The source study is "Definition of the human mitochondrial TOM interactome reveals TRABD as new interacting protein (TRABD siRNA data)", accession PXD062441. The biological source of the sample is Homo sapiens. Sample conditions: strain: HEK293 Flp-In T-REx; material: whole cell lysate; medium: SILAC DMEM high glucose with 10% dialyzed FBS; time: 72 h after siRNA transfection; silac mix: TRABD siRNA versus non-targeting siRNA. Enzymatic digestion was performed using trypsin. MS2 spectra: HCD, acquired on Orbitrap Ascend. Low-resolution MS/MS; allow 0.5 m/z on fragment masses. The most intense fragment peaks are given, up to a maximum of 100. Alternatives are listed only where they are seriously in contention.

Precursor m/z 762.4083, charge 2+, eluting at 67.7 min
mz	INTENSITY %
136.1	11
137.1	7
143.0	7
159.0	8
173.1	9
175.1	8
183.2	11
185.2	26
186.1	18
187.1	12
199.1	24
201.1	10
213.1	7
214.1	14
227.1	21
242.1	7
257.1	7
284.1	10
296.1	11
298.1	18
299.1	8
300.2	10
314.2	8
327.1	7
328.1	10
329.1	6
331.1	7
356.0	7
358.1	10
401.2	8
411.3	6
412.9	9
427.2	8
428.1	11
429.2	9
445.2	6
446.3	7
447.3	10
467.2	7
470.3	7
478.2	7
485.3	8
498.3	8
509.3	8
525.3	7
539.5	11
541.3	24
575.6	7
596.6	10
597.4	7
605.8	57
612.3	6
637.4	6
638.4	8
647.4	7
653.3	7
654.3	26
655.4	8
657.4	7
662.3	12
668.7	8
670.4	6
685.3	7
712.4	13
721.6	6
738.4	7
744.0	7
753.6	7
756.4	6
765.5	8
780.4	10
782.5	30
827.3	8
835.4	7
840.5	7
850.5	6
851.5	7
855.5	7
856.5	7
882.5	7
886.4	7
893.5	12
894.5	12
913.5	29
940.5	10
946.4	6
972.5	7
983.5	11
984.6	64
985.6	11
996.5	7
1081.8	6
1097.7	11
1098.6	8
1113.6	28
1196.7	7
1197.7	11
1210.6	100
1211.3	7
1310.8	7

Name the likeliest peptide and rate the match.
ISLPEAMQLLQDR[Label:13C(6)15N(4)] (confidence 99%)

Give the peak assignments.
173.1 a2
183.2 b2-H2O
185.2 y1
201.1 b2
300.2 y2
314.2 b3
428.1 y3
541.3 y4
605.8 y10++
637.4 y5-NH3
654.3 y5
655.4 y5 isotope
662.3 y11++
753.6 parent-H2O++
782.5 y6
913.5 y7
983.5 b9
984.6 y8
985.6 y8 isotope
1113.6 y9
1196.7 a11
1210.6 y10

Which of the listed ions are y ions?
y1, y2, y3, y4, y5, y6, y7, y8, y9, y10 and y11.

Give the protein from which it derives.
Pre-rRNA-processing protein TSR1 homolog (TSR1, Q2NL82), residues 94 to 106.

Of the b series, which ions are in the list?
b2, b3 and b9.